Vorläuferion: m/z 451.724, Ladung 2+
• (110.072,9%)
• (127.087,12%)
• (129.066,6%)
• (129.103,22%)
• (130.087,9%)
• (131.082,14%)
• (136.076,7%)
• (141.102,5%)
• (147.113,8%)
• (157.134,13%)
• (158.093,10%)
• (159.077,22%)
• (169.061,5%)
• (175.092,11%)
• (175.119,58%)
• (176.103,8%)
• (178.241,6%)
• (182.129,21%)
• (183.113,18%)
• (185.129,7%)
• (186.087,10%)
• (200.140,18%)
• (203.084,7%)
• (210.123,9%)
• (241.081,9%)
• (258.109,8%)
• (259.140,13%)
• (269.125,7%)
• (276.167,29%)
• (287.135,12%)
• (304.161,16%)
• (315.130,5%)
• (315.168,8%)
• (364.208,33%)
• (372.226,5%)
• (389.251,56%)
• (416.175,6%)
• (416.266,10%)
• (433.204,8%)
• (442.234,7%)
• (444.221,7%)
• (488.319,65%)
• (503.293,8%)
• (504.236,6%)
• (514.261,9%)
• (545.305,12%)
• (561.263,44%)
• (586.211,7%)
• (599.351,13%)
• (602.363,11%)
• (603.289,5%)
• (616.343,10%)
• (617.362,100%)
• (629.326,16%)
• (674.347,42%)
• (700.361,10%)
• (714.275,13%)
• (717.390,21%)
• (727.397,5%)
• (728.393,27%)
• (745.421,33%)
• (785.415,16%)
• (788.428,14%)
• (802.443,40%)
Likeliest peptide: AMAPVEER [high, 98%]
Modifications: none; Theoretical neutral mass: 901.4328 Da; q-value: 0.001; Cleavage: one end was not made by the enzyme; Residues the ladder does not order: A1-M2, P4-V5
Labelled peaks:
y1+: 175.119
y5+: 629.326
y2+: 304.161
y2-NH3+: 287.135
a2+: 175.092
y1-NH3+: 158.093
y6+: 700.361
y4-H2O+: 514.261
y5++: 315.168
y3+: 433.204
b2+: 203.084
y3-NH3+: 416.175

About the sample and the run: This one is from Moorella thermoacetica ATCC 39073. Experimental condition: strain: ATCC 39073. Cleavage enzyme: trypsin. Acquisition details: instrument Orbitrap Fusion Lumos, fragmentation HCD.